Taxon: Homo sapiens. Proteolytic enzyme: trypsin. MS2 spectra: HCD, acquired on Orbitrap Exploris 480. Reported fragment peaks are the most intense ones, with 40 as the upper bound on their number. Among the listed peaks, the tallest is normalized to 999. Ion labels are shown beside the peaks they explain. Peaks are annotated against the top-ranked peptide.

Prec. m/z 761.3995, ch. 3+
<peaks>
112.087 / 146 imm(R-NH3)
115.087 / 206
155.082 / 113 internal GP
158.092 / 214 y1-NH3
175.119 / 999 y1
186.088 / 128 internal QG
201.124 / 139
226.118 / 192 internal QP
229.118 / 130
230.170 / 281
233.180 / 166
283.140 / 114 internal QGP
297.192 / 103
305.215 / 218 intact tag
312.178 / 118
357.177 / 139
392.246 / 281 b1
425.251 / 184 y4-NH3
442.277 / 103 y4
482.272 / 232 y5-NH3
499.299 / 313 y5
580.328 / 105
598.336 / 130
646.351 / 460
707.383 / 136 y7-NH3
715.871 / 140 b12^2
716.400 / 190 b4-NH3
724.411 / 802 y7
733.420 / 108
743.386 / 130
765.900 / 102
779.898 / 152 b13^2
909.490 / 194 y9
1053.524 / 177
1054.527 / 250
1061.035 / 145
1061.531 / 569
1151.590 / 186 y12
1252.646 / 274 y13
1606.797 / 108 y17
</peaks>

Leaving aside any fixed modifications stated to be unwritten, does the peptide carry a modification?
Yes. To report: a TMTpro tag on the N-terminus.

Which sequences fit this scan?
[+304.2071]-SRQGPAETGGQGQPQGPGLR (confidence 99%)